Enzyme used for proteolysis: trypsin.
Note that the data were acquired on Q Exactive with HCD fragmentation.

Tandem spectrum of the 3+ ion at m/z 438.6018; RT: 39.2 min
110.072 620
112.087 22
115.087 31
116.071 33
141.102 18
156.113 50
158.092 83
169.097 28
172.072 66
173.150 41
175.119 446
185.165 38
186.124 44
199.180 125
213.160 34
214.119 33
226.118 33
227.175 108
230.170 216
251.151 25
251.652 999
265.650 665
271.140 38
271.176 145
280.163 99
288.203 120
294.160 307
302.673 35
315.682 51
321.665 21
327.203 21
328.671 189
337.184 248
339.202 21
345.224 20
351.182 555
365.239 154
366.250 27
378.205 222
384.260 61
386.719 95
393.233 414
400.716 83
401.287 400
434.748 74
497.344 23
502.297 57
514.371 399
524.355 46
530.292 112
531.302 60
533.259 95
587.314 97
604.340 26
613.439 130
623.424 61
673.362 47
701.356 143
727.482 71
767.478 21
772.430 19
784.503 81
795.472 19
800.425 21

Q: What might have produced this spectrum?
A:
- [TMT6plex]-YHGNVILLR [high]

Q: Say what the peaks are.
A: 175.119 y1, 288.203 y2, 401.287 y3, 514.371 y4, 613.439 y5, 727.482 y6, 784.503 y7, 393.233 b1, 530.292 b2, 265.650 b2(2+), 587.314 b3, 294.160 b3(2+), 701.356 b4, 351.182 b4(2+), 800.425 b5, 400.716 b5(2+), 158.092 y1-17, 271.176 y2-17, 384.260 y3-17, 497.344 y4-17, 767.478 y7-17, 365.239 a1, 502.297 a2, 673.362 a4, 772.430 a5, 172.072 GN internal, 185.165 VI-28 internal, 186.124 NV-28 internal, 199.180 IL-28 internal, 213.160 VI internal, 214.119 NV internal, 227.175 IL internal, 271.140 GNV internal, 327.203 NVI internal, 110.072 immonium H, 112.087 immonium R-17, 230.170 cleaved tag

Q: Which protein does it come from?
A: Fatty acid synthase (Fasn, P12785), residues 2433 to 2441.

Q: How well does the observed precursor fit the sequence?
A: Calculated m/z: 438.6012; error: +1.3 ppm.

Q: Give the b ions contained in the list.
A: b1, b2, b3, b4 and b5.